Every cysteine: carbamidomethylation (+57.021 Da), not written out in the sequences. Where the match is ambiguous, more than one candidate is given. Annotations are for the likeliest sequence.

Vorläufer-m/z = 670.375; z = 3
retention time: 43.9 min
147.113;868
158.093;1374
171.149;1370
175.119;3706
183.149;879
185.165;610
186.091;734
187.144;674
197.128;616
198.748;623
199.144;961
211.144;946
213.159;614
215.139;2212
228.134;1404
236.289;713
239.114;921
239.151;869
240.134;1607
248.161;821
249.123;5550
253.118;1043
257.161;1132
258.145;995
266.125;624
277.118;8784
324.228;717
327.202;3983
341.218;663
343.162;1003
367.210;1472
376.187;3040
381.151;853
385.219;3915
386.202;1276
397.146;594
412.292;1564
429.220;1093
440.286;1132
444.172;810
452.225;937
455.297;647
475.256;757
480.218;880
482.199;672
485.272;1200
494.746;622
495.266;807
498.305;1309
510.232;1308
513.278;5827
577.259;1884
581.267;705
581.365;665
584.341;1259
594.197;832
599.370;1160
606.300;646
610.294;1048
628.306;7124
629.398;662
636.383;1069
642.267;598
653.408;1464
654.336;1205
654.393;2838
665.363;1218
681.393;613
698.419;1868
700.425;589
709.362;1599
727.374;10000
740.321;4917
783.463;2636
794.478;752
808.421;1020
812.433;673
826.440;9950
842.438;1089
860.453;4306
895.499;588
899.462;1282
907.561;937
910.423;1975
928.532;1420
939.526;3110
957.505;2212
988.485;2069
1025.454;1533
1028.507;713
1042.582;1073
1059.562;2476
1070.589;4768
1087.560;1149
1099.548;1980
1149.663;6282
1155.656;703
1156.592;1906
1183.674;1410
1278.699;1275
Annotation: y(1) +K 147.113 | y(2) +T 248.161 | y(3) +H 385.219 | y(5) +GA 513.278 | y(6) +D 628.306 | y(7) +V 727.374 | y(8) +V 826.440 | y(9) +I 939.526 | y(11) +PL 1149.663 | y(12) +E 1278.699 | b(2) +FE 277.118 | b(3) +V 376.187 | b(4) +V 475.256 | b(7) +QKE 860.453 | b(8) +P 957.505 | b(9) +L 1070.589 | b(10) +I 1183.674 | y(3)-18 367.210 | y(5)-18 495.266 | y(6)-18 610.294 | y(7)-18 709.362 | b(7)-18 842.438 | a(2) 249.123 | int. VV-28 171.149 | int. PL-28 183.149 | int. IV-28 185.165 | int. VV 199.144 | int. PL 211.144 | int. IV 213.159 | int. VQ 228.134 | int. HT 239.114 | int. KE-18 240.134 | int. QK 257.161 | int. KE 258.145 | int. GAH 266.125 | int. PLI 324.228 | int. VVQ 327.202 | int. VDGA 343.162 | int. DGAH 381.151 | int. QKE 386.202 | int. VVQK 455.297 | int. VQKE 485.272
Hits:
1. FEVVQKEPLIVVDGAHTK	very high
Calculated monoisotopic mass: 2008.0993 Da | Explained intensity: 60% | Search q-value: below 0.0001 | Neutral mass: 2008.103 Da | Order taken from the database: F1-E2, Q5-K6, G14-A15
Likely also present: EIAESFYVQQK/2 at m/z 671.34, with y(5) 665.363 | y(6) 812.433 | y(7) 899.462 | y(8) 1028.507 | y(9) 1099.548

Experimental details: Sample details: organism: Treponema phagedenis; material: cell pellet. Digest: trypsin. The measurements were made on Q Exactive.